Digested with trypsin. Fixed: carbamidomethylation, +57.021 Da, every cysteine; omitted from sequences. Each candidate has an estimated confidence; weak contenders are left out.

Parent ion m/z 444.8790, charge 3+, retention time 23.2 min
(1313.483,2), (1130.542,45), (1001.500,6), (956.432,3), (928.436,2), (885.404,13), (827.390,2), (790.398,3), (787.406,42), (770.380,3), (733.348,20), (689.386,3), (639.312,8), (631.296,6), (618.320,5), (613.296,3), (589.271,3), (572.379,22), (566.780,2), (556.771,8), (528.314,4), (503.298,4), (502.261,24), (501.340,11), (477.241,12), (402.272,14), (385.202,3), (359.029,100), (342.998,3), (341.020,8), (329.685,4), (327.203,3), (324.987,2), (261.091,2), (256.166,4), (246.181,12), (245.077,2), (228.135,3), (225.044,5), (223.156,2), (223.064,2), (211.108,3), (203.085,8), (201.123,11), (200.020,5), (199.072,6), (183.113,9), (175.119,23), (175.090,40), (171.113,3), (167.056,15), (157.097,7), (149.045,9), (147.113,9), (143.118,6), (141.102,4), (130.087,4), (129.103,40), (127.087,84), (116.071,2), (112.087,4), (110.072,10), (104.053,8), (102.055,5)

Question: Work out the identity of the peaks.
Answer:
1130.542	y9
787.406	y6
175.090	a2
502.261	y4
175.119	y1
885.404	y7-NH3
104.053	immonium M
203.085	b2
556.771	y9-H2O++
631.296	y10++
1001.500	y8
102.055	immonium E
329.685	y5++
112.087	immonium R-NH3
770.380	y6-NH3
385.202	y6-H2O++

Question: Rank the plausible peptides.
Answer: AMEVDERPTER
P(correct): 99%

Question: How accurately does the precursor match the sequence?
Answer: The error is +0.9 ppm relative to the theoretical m/z of 444.8786.

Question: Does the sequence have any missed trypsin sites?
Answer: Zero.

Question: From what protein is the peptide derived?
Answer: 26S protease regulatory subunit 6a, putative (G4M0R9), residues 163 to 173 (other genes whose proteins hold it: 2).